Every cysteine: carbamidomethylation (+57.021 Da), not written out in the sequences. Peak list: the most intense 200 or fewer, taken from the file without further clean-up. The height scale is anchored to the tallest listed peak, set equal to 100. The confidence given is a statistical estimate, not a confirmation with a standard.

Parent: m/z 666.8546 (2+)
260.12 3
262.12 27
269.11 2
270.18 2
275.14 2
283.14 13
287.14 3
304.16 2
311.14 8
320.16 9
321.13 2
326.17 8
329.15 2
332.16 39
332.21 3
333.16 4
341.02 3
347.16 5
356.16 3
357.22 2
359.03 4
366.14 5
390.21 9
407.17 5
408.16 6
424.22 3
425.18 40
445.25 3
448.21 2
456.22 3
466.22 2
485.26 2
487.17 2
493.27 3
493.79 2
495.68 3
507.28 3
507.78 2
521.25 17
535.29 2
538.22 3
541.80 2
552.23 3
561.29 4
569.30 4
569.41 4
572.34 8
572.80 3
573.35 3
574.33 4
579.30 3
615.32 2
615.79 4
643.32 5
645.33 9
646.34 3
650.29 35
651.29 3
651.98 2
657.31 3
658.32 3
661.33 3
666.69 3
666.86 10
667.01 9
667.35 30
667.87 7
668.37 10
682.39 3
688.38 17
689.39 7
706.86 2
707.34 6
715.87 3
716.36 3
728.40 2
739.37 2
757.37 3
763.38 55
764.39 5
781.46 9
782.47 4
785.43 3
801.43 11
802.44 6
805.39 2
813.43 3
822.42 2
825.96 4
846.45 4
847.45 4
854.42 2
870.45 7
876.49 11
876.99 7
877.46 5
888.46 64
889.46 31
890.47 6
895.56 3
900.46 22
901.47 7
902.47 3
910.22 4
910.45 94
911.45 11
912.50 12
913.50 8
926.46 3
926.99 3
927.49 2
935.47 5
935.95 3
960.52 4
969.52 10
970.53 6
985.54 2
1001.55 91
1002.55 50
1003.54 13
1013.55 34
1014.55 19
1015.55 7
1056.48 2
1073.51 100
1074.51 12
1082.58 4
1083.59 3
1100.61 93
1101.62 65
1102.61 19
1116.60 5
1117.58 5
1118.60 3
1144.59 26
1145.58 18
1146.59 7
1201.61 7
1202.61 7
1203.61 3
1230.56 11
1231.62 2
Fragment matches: 320.16 [y3 +MGL], 645.33 [y6 +PDL], 801.43 [y7 +R], 888.46 [y8 +S], 1001.55 [y9 +I], 1100.61 [y10 +V], 332.16 [b3 +TMV], 445.25 [b4 +I], 688.38 [b6 +SR], 785.43 [b7 +P], 900.46 [b8 +D], 1013.55 [b9 +L], 507.28 [b9^2], 1144.59 [b10 +M], 572.80 [b10^2], 1201.61 [b11 +G], 870.45 [y8-18], 541.80 [y10-18^2], 666.86 [parent^2], 326.17 [internal PDL], 507.78 [b9^2+i], 689.39 [b6+i], 889.46 [y8+i], 890.47 [y8+2i], 901.47 [b8+i], 902.47 [b8+2i], 1002.55 [y9+i], 1014.55 [b9+i], 1015.55 [b9+2i], 1101.62 [y10+i], 1102.61 [y10+2i], 1145.58 [b10+i], 1146.59 [b10+2i], 1202.61 [b11+i], 1203.61 [b11+2i]
First choice: TMVISRPDLMGL (99%)
PTMs: none | Theoretical neutral mass: 1331.6941 Da | Intensity explained: 46% | Species: Myxococcus xanthus | Order not shown by the fragments: T1-M2

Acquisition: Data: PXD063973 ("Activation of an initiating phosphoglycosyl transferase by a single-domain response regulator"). The specimen is from Myxococcus xanthus DK 1622. Sample conditions: strain: DK1622 background; material: cells. The protease used was trypsin. Mass spectrometer: Orbitrap Exploris 480. Fragmentation method: HCD.